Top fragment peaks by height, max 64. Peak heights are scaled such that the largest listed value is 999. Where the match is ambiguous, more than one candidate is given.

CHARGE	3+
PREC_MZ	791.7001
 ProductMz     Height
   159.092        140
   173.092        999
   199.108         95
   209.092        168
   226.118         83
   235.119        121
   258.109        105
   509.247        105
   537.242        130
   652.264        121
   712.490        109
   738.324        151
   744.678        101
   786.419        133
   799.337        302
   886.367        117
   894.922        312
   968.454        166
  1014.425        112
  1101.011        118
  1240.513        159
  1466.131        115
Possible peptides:
1. GQDHVDFSQPEPHTVLFHEPG: 90%
Modifications: none | Mass error: -1.6 ppm | Share of listed intensity explained: 64% | Bond coverage: 8 of 20 | Protein: Semaphorin-7A (Sema7a, Q9QUR8) | Protein's organism: Mus musculus | Residues the ladder does not order: G1-H4, P10-E11, P12-E19, P20-G21
Ions assigned:
y2 173.092
b7 799.337
y17²⁺ 968.454
b11 1240.513
b5 537.242
b6 652.264
internal-PH 235.119
b19²⁺ 1101.011
b8 886.367
b9 1014.425
a5 509.247
internal-QP 226.118

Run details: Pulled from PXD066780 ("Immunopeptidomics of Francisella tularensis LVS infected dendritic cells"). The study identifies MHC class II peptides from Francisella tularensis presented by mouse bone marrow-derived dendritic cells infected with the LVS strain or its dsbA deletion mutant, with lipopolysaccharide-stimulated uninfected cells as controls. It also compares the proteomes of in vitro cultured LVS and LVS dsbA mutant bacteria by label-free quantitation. Take into account that no protease digestion was applied to these peptides. MS instrument: Q Exactive.